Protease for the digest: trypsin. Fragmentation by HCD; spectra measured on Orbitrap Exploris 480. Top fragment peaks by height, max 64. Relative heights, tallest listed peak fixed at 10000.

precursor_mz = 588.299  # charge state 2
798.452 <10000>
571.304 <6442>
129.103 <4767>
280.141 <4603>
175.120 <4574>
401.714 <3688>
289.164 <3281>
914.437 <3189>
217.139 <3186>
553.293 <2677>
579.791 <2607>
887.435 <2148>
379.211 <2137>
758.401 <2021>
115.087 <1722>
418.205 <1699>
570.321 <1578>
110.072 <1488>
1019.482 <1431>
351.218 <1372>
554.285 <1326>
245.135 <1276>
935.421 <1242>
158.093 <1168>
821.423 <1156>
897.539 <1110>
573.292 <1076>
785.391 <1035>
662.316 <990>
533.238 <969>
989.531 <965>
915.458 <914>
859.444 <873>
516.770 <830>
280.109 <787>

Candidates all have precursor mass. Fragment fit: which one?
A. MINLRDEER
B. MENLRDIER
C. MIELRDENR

C (MIELRDENR). In terms of matched b and y ions, the counts are 2 for A, 1 for B and 8 for C.

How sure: secure, 99%
Fragment matches: 158.09 y1-17 | 175.12 y1 | 217.14 a2 | 245.14 b2 | 289.16 y2 | 401.71 y6^2 | 418.21 y3 | 533.24 y4 | 579.79 prec-17^2 | 758.40 b6 | 785.39 y6-17 | 859.44 a7 | 887.44 b7 | 914.44 y7-17